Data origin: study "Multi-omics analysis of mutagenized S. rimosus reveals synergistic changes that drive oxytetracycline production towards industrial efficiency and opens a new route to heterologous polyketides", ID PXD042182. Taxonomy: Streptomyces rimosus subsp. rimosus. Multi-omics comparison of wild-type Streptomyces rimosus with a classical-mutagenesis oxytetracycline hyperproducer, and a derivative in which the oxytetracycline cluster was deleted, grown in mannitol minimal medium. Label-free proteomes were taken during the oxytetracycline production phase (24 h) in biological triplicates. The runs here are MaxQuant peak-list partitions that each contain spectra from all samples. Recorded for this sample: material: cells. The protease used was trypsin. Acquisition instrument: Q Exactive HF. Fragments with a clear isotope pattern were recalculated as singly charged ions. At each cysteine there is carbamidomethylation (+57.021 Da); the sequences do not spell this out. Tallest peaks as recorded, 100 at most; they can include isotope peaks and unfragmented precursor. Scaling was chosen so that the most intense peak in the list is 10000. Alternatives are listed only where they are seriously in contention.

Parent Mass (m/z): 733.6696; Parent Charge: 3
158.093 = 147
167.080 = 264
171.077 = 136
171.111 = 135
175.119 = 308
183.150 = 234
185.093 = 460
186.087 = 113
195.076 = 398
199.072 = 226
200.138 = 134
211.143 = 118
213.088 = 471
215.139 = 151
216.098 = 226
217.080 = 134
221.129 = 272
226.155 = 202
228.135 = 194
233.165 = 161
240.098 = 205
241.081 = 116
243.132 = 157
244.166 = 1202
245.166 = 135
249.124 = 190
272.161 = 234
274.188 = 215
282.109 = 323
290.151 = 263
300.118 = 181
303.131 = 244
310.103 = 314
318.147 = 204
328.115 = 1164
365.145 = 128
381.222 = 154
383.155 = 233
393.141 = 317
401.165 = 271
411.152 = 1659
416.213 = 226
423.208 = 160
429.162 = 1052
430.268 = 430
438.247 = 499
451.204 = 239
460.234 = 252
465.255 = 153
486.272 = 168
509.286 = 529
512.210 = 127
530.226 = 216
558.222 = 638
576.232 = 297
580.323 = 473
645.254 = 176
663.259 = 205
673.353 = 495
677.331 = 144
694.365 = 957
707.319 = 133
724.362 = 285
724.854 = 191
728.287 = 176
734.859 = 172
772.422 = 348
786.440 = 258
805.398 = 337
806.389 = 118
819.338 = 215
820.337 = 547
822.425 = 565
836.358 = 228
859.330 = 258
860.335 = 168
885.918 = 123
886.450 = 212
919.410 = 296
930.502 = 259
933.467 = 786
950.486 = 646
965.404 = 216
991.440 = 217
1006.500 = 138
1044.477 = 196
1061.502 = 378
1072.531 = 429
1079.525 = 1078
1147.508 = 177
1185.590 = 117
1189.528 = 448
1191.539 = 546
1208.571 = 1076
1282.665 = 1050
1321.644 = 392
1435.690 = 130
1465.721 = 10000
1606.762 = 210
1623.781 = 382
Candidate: [Delta:H(2)C(2)]-EGDTFSTNLEEQQNAAGHPK
Confidence in the match: 85%
Next best: none of these [15%]
Modified residues: an acetaldehyde adduct on the N-terminus | Calculated monoisotopic mass: 2197.9876 Da | Precursor error: -0.3 ppm | Explained intensity: 44% | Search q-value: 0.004 | From protein: Uncharacterized protein (SRIMR7_36295, A0ABY3ZGP8) | Protein's organism: Streptomyces rimosus
Peak assignments:
m/z 244.166: y2
m/z 381.222: y3
m/z 438.247: y4
m/z 509.286: y5
m/z 580.323: y6
m/z 694.365: y7
m/z 822.425: y8
m/z 950.486: y9
m/z 1079.525: y10
m/z 1208.571: y11
m/z 1321.644: y12
m/z 1435.690: y13
m/z 1623.781: y15
m/z 885.918: y16++
m/z 213.088: b2
m/z 328.115: b3
m/z 429.162: b4
m/z 576.232: b5
m/z 663.259: b6
m/z 991.440: b9
m/z 226.155: y2-H2O
m/z 677.331: y7-NH3
m/z 805.398: y8-NH3
m/z 1191.539: y11-NH3
m/z 1606.762: y15-NH3
m/z 195.076: b2-H2O
m/z 310.103: b3-H2O
m/z 411.152: b4-H2O
m/z 558.222: b5-H2O
m/z 645.254: b6-H2O
m/z 185.093: a2
m/z 300.118: a3
m/z 401.165: a4
m/z 158.093: int. NA-CO
m/z 186.087: int. NA
m/z 215.139: int. LE-CO
m/z 216.098: int. TN
m/z 221.129: int. TF-CO
m/z 228.135: int. NL
m/z 243.132: int. LE
m/z 249.124: int. TF
m/z 303.131: int. STN
m/z 416.213: int. STNL